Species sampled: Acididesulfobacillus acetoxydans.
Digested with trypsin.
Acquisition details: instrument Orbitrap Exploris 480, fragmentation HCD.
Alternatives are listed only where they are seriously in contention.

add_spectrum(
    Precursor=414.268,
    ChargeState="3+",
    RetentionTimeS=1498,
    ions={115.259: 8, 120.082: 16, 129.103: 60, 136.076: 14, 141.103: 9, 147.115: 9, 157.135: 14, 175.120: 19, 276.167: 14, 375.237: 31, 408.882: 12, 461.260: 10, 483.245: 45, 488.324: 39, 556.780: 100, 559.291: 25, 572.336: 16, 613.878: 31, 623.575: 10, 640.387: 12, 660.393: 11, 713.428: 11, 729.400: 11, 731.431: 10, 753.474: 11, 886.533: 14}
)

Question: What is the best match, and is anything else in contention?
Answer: LLKPMGILVTR [almost certain, 99%]

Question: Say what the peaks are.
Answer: 175.120 y1; 276.167 y2; 375.237 y3; 488.324 y4; 886.533 y8; 640.387 b6; 753.474 b7

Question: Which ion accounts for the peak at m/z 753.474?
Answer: The peak at m/z 753.474 is the ion b7, which here means the first 7 residues (LLKPMGI), charge 1+.